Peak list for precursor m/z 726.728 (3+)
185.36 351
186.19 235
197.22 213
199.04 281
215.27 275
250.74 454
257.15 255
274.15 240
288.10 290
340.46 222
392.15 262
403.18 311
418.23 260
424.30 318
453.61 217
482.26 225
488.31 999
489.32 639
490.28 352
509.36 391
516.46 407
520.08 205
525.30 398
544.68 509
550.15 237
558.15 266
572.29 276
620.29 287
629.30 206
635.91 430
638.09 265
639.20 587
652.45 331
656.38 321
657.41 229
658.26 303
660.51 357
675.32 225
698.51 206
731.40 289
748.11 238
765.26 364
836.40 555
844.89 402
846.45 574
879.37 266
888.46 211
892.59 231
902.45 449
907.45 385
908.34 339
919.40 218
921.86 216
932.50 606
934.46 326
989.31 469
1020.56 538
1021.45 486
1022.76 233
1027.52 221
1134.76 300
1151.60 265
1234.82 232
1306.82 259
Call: [Acetyl]-VDQGTLFELILAANYLDIK
Reliability: less likely
Fragment assignments: b(2) at 257.15 | y(4) at 488.31 | b(6) at 656.38 | b(13)-H2O 2+ at 698.51 | y(6) at 765.26 | y(7) at 836.40 | y(16)-H2O 2+ at 888.46 | b(16) 2+ at 902.45 | y(8) at 907.45 | b(8) at 932.50 | y(9) at 1020.56 | b(9)-H2O at 1027.52

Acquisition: Species listed for the study: Homo sapiens and Mus musculus. Recorded for this sample: extract: in-gel tryptic digest. Peptides were generated by digestion with trypsin. The spectra come from Orbitrap Fusion Lumos, and fragmentation was by HCD. MS2 resolution: low (0.5 m/z tolerance).